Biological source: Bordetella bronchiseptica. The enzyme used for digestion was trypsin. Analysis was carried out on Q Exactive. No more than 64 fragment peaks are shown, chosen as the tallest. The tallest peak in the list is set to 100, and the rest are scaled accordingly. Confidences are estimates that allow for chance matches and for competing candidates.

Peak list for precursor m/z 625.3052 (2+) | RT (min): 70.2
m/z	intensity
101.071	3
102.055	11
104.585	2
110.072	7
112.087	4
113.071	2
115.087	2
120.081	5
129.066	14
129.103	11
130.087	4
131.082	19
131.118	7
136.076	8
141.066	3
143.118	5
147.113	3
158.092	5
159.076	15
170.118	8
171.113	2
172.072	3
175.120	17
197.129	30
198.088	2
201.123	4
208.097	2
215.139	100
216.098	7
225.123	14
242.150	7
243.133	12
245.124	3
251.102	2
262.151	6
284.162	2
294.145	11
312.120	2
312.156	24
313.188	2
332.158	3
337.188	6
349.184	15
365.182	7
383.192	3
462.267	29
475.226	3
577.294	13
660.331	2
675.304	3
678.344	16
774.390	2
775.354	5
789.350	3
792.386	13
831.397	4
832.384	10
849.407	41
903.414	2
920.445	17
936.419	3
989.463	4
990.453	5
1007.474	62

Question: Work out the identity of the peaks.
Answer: y1 +R (175.120) | y2 +S (262.151) | y3 +S (349.184) | y4 +L (462.267) | y5 +D (577.294) | y6 +T (678.344) | y7 +N (792.386) | y8 +G (849.407) | y9 +A (920.445) | y10 +S (1007.474) | b2 +EI (243.133) | y1-17 (158.092) | y2-17 (245.124) | y3-17 (332.158) | y6-18 (660.331) | y7-17 (775.354) | y8-18 (831.397) | y8-17 (832.384) | y9-17 (903.414) | y10-18 (989.463) | y10-17 (990.453) | b2-18 (225.123) | b3-18 (312.156) | b4-18 (383.192) | a1 (102.055) | a2 (215.139) | int. AG-28 (101.071) | int. AG (129.066) | int. SA-28 (131.082) | int. SA-18 (141.066) | int. SA (159.076) | int. GN (172.072) | int. NT-18 (198.088) | int. IS (201.123) | int. NT (216.098) | imm R-17 (112.087)

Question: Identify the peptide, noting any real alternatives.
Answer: EISAGNTDLSSR [99%]
Another precursor seems to contribute: IQAFNAENGER [z=2] - b2 (242.150) | b3 (313.188) | y4 (475.226) | y6 (675.304) | y7 (789.350) | y8 (936.419)